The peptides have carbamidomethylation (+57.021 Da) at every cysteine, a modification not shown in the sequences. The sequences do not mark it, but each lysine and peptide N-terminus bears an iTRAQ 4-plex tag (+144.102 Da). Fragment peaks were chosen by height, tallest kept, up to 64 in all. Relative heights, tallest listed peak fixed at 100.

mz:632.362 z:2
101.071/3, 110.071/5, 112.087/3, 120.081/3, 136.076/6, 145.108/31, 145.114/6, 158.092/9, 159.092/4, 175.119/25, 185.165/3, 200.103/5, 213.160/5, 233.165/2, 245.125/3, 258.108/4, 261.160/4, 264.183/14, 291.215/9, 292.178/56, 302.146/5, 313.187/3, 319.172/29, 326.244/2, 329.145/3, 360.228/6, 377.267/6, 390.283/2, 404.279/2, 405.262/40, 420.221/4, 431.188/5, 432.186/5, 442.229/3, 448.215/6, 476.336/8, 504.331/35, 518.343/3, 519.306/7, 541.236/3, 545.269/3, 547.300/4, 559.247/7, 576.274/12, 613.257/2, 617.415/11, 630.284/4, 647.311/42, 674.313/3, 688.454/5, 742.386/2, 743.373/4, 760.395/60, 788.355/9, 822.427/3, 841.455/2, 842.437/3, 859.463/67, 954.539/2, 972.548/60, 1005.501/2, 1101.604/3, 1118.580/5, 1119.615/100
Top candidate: FIVLAQEGSR 99%
Modified residues: only the fixed ones | Theoretical neutral mass: 1262.7105 Da | Explained intensity: 74% | Cleavages seen: 8 of 9 | Organism: Mus musculus | Measured neutral mass: 1262.709 Da
Fragment assignments: imm Q 101.071; imm R-17 112.087; imm F 120.081; intact tag 145.108; y1-17 158.092; y1 175.119; int. IV-28 185.165; int. AQ 200.103; int. IV 213.160; y2-17 245.125; int. QE 258.108; a1 264.183; b1 292.178; y3-17 302.146; int. LAQ 313.187; y3 319.172; int. IVL 326.244; int. AQE 329.145; a2 377.267; b2 405.262; y4-17 431.188; int. LAQE 442.229; y4 448.215; a3 476.336; b3 504.331; y5-17 559.247; y5 576.274; b4 617.415; y6-17 630.284; y6 647.311; b5 688.454; y7-18 742.386; y7-17 743.373; y7 760.395; y8-18 841.455; y8-17 842.437; y8 859.463; y9-18 954.539; y9 972.548

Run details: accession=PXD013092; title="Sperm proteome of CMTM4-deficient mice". Biological source: Mus musculus. The sample: material: sperm; itraq mix: Cmtm4 knockout and wild type. Protease used: trypsin. The mass spectrometer used for acquisition was Q Exactive.